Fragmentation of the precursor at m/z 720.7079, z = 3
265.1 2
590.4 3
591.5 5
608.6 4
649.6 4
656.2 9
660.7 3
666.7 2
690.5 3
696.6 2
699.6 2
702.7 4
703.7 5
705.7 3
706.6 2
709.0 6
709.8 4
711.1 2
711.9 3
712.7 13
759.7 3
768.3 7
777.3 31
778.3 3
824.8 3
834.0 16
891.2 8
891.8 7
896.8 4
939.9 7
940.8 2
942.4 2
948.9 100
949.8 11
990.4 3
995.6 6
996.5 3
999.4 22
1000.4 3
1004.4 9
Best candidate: YTDDLELEDAVHTAILTLK 0.99
Formula: C96H154N22O34; Calculated mass: 2159.0998 Da; Intensity explained: 64%; Bond coverage: 9 of 18; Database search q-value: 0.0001; Taxon: Selaginella moellendorffii; Neutral mass: 2159.102 Da
Fragment annotation:
265.1 2 n/a
590.4 3 b5-H2O
591.5 5 n/a
608.6 4 b5
649.6 4 n/a
656.2 9 y12^2
660.7 3 n/a
666.7 2 n/a
690.5 3 n/a
696.6 2 n/a
699.6 2 n/a
702.7 4 n/a
703.7 5 n/a
705.7 3 n/a
706.6 2 n/a
709.0 6 n/a
709.8 4 n/a
711.1 2 n/a
711.9 3 n/a
712.7 13 y13^2
759.7 3 y7
768.3 7 n/a
777.3 31 y14^2
778.3 3 n/a
824.8 3 n/a
834.0 16 y15^2
891.2 8 y16^2
891.8 7 n/a
896.8 4 y8
939.9 7 n/a
940.8 2 n/a
942.4 2 n/a
948.9 100 y17^2
949.8 11 n/a
990.4 3 n/a
995.6 6 n/a
996.5 3 n/a
999.4 22 y18^2
1000.4 3 n/a
1004.4 9 n/a

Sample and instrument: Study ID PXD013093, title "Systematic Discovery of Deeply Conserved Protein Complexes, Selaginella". The origin of the sample is Selaginella moellendorffii. Sample details: run type: fraction series; material: green tissue; extract: native protein extract, size exclusion chromatography; fraction: SEC fraction 26. Proteins were digested with trypsin. Instrument: Orbitrap Fusion Lumos. Fragment tolerance: 0.5 m/z.